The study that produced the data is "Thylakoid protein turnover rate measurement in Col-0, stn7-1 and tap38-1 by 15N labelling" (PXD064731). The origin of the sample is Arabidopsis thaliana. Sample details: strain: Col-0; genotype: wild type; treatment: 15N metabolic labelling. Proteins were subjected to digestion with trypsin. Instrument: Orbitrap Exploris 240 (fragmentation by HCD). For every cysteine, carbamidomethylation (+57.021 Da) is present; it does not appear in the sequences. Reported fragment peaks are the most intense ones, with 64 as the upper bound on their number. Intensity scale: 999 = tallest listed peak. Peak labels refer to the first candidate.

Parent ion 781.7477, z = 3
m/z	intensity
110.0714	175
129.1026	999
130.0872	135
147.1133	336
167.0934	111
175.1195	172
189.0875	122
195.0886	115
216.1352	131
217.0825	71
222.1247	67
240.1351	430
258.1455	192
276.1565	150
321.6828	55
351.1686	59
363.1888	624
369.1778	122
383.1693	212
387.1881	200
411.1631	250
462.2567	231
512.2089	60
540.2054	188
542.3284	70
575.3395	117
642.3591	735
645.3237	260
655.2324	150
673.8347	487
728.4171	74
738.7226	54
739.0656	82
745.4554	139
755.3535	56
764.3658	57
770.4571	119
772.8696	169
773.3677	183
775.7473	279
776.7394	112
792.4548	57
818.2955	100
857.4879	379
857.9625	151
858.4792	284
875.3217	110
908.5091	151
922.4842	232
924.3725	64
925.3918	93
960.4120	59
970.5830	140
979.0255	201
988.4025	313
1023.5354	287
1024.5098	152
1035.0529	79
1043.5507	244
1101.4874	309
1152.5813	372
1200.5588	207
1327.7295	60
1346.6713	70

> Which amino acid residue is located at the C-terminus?
It is arginine (R).

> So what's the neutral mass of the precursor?
Using (m/z − 1.00728) × 3, the mass is 2342.221 Da.

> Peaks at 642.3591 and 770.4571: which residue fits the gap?
They sit 128.0980 apart, and that matches lysine (K) (residue mass 128.0950).

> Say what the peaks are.
mz,ion
175.1195,y1
642.3591,y5
321.6828,y5++
770.4571,y6
857.4879,y7
970.5830,y8
542.3284,y9++
1327.7295,y11
728.4171,y12++
857.9625,y14++
922.4842,y15++
979.0255,y16++
1043.5507,y17++
258.1455,b2
387.1881,b3
240.1351,b2-H2O
369.1778,b3-H2O
775.7473,parent-H2O+++

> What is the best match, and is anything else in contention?
EKEIEMQKEDLLSKPEQIR
Certainty: secure, 99%

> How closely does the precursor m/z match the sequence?
The calculated value is m/z 781.7457, and the resulting error is +2.6 ppm.